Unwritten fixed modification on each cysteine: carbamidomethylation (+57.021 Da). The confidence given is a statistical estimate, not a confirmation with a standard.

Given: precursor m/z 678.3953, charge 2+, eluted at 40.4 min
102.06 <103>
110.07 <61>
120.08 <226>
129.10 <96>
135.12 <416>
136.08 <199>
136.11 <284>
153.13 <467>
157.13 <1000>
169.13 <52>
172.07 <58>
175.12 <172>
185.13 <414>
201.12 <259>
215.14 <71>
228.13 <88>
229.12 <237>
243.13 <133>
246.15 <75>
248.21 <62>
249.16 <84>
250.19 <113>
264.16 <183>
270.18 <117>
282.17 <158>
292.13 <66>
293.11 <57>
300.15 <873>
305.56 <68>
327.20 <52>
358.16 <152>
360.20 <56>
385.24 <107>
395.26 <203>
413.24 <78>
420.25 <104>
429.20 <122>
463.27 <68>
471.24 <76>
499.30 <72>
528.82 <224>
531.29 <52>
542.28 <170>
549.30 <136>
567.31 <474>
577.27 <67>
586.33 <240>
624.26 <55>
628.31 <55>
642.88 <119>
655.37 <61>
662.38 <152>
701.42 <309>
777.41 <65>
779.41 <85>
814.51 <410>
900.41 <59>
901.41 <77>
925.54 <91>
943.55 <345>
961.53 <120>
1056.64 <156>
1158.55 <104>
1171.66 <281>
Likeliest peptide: ALDLELK(+6.02)GDIEK(+6.02)
Conf.: very strong
Modifications: a heavy SILAC label on K7 and a heavy SILAC label on K12
Molecular formula: C47[13C]12H102N14O21
Intensity explained: 77%
Cleavages seen: 10 of 11
Measured neutral mass: 1354.776 Da
Labelled peaks: 102.06 is E immonium | 135.12 is y1-H2O | 136.11 is y1-NH3 | 153.13 is y1 | 157.13 is a2 | 185.13 is b2 | 201.12 is int(LD-CO) | 215.14 is int(LE-CO) | 229.12 is int(LD) | 243.13 is int(LE) | 248.21 is int(LK(+6.02)) | 264.16 is y2-H2O | 282.17 is y2 | 300.15 is b3 | 358.16 is int(DLE) | 385.24 is a4 | 395.26 is y3 | 413.24 is b4 | 420.25 is int(LK(+6.02)GD) | 463.27 is y8-H2O^2 | 471.24 is int(LDLE) | 528.82 is y9^2 | 542.28 is b5 | 549.30 is y5-H2O | 567.31 is y5 | 586.33 is y10^2 | 642.88 is y11^2 | 655.37 is b6 | 701.42 is y6 | 814.51 is y7 | 925.54 is y8-H2O | 943.55 is y8 | 961.53 is b9 | 1056.64 is y9 | 1171.66 is y10

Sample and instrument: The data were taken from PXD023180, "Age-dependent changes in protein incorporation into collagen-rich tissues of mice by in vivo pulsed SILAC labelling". Species: Mus musculus. Experimental condition: treatment: pulsed SILAC heavy lysine diet. Peptides were generated by digestion with trypsin. These are HCD spectra.